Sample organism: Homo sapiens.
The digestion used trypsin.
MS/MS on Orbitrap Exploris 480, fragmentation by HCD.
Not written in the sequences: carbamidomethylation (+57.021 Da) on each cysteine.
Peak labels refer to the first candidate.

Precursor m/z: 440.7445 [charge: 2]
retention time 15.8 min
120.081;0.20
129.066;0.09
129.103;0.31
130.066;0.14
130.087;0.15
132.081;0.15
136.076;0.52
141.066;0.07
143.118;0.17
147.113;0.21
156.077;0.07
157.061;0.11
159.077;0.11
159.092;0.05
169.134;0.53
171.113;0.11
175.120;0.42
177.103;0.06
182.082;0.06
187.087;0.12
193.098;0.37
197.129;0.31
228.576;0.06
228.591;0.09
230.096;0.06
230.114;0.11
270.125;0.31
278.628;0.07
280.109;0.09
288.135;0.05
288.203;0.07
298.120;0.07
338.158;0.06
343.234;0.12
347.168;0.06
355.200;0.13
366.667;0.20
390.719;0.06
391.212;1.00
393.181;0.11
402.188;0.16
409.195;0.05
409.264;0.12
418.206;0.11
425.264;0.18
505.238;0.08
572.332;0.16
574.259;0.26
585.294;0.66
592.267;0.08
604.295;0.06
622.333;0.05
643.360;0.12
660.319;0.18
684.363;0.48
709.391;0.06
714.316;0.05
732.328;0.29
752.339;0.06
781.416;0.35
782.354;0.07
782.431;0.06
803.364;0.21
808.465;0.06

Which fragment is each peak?
mz,ion
169.13,a2
175.12,y1
197.13,b2
288.20,y2
391.21,y6++
425.26,y3
585.29,y4
684.36,y5
781.42,y6

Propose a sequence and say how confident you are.
VPVCHLR (confidence 0.99)

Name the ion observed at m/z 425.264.
Ion: y3. m/z: 425.264. Corresponds to the last 3 residues (HLR), charge 1+.

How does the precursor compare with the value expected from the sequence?
m/z calculated: 440.7447. Resulting error: -0.5 ppm.